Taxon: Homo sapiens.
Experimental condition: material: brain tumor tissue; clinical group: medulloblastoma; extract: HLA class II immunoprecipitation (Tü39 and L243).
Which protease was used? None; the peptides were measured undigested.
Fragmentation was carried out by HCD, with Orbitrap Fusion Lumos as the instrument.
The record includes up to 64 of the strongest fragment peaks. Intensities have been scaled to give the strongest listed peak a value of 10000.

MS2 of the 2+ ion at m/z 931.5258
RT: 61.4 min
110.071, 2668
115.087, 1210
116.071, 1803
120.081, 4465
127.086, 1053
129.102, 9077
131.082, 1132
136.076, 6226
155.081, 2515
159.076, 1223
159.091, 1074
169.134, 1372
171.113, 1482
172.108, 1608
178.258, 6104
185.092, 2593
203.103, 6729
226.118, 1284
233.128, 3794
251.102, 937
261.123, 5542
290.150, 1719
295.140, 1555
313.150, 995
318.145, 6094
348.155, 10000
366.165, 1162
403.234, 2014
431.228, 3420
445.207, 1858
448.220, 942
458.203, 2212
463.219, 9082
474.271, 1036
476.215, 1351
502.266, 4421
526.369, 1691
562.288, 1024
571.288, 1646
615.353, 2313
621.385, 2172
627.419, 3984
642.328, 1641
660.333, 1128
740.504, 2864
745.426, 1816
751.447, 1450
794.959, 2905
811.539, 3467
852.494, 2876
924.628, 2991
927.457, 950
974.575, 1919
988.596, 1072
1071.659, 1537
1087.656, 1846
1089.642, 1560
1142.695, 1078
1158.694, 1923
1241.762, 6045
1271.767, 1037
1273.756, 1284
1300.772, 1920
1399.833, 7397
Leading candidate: SAPGYLAITKKVAVPYSP, confident, 99%
Modifications: none; Calculated monoisotopic mass: 1861.0349 Da; Mass error: +1.1 ppm; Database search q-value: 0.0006; Source protein: Carboxypeptidase E (CPE, P16870); Protein positions: 424-441; Species: Homo sapiens; Neutral mass: 1861.037 Da; Stretches of unproven order: S1-A2, P3-G4, K10-A13
Fragment matches: 348.155 is y3-H2O+; 463.219 is y4+; 1399.833 is b14+; 203.103 is y2+; 136.076 is Y immonium; 318.145 is internal PGY; 261.123 is internal PY; 502.266 is internal PGYLA; 233.128 is internal PY-CO; 431.228 is internal PGYL; 794.959 is y15-H2O++; 852.494 is y16++; 185.092 is y2-H2O+; 155.081 is internal PG; 615.353 is internal PGYLAI; 458.203 is b5-H2O+; 1300.772 is b13+; 445.207 is y4-H2O+; 116.071 is y1+; 571.288 is b6-H2O+; 642.328 is b7-H2O+; 1089.642 is y10+; 295.140 is b4-H2O+; 171.113 is internal VA; 476.215 is b5+; 226.118 is internal APG; 1273.756 is y12+; 159.076 is b2+; 366.165 is y3+; 131.082 is a2+; 660.333 is b7+; 988.596 is y9+; 127.086 is internal PG-CO; 562.288 is y5+; 313.150 is b4+; 448.220 is a5+; 251.102 is internal YS